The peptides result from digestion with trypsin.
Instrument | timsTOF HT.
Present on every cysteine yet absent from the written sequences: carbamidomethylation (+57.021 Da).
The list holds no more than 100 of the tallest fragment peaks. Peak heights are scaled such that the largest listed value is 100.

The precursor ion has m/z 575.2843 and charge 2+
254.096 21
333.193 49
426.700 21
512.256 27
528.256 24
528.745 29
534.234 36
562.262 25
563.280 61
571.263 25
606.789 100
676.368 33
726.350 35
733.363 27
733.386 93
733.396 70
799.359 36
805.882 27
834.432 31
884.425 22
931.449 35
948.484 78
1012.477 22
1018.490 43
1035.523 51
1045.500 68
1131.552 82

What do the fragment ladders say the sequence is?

The precursor ion (m/z 575.2843, charge 2+) has a neutral mass of 1148.554 Da.

y series read C-terminus first; origin at water plus a proton (19.018):
y2 333.193: +314.175 = possibly K + W
y4 563.280: +230.087 = possibly E + T
y5 676.368: +113.088 = L/I
y6 733.386: +57.018 = G
y7 834.432: +101.046 = T
y8 948.484: +114.052 = N
y9 1035.523: +87.039 = S
End of the y ladder to MH+: 114.04 = N

Combined: NSNTGL<gap 230.087><gap 314.175>. These steps give only the mass of each gap. Any L could be I.

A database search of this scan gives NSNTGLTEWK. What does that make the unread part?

230.087 Da is TE, whose residues add up to 230.090.
314.175 Da is WK, whose residues add up to 314.174.
The peptide's calculated mass is 1148.546 Da.

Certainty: secure
Peaks accounted for: 333.19 (y2), 563.28 (y4), 676.37 (y5), 733.39 (y6), 834.43 (y7), 948.48 (y8), 1035.52 (y9), 931.45 (y8-NH3), 1018.49 (y9-NH3), 799.36 (b8-H2O)